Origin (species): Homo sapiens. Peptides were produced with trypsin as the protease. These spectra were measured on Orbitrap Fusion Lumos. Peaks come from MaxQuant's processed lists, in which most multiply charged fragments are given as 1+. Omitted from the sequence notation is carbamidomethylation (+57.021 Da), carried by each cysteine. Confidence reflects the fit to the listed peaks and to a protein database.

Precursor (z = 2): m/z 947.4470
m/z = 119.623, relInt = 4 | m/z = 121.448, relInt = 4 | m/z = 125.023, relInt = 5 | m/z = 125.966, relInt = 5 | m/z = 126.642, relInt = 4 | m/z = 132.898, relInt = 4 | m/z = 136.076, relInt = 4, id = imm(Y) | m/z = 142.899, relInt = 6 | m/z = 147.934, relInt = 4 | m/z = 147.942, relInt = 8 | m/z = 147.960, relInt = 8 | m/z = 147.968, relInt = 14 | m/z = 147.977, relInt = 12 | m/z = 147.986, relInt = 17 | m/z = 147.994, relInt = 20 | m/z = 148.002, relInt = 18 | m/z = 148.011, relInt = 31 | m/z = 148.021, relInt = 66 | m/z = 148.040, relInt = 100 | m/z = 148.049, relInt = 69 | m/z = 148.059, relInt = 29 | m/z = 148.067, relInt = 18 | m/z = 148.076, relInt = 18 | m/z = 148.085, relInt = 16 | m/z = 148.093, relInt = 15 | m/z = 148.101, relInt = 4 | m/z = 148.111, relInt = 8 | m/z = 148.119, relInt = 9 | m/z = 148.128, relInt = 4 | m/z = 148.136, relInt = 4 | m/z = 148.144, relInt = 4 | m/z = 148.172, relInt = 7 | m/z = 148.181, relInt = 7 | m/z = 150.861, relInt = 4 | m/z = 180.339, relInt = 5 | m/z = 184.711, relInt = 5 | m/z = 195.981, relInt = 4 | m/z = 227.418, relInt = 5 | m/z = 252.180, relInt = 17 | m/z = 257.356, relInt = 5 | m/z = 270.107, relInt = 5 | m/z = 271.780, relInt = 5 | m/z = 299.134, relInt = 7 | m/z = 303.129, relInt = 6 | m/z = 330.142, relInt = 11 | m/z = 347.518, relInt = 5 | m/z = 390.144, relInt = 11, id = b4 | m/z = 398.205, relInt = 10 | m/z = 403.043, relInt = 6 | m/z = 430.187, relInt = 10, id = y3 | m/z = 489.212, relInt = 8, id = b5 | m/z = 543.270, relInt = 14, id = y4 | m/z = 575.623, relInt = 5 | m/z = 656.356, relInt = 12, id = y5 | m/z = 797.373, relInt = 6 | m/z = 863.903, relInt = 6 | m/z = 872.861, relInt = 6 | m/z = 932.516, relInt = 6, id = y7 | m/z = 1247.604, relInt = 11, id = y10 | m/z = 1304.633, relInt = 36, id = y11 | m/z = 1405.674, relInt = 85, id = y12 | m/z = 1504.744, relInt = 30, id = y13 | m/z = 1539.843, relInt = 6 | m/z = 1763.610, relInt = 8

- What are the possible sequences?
  1. TAGCVTGGEEIYLLCDK[Label:13C(6)15N(2)] | high